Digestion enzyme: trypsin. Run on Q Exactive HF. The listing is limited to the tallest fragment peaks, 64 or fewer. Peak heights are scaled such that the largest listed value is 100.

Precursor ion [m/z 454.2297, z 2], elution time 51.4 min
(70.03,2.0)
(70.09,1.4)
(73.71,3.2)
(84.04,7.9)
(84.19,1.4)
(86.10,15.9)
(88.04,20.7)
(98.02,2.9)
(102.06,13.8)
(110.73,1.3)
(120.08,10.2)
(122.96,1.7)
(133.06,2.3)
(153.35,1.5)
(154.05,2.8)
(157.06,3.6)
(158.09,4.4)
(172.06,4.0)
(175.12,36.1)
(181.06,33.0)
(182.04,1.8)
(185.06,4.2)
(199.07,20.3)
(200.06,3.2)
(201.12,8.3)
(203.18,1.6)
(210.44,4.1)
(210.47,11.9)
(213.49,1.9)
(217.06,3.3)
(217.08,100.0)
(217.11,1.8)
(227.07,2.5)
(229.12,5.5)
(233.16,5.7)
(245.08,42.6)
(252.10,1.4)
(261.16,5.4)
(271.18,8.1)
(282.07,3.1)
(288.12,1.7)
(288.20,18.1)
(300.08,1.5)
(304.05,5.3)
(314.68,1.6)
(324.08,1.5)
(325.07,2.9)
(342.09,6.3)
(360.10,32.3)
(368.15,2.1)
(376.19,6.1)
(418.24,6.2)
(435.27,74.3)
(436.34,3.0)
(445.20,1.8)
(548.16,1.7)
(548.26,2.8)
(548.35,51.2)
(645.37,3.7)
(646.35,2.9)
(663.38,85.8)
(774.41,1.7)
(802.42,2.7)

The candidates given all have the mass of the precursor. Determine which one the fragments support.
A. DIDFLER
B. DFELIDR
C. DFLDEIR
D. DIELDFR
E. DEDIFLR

Best fit: E
Tally of matched b and y ions: 2 for A, 2 for B, 4 for C, 2 for D and 7 for E.

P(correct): 99%
Peak assignments: 84.04 is E-H2O immonium; 86.10 is L/I immonium; 88.04 is a1; 102.06 is E immonium; 120.08 is F immonium; 158.09 is y1-NH3; 175.12 is y1; 201.12 is int(DI-CO); 217.08 is a2; 227.07 is b2-H2O; 229.12 is int(DI); 233.16 is int(IF-CO); 245.08 is b2; 261.16 is int(IF); 271.18 is y2-NH3; 288.20 is y2; 342.09 is b3-H2O; 360.10 is b3; 376.19 is int(DIF); 418.24 is y3-NH3; 435.27 is y3; 548.35 is y4; 645.37 is y5-H2O; 646.35 is y5-NH3; 663.38 is y5; 774.41 is y6-H2O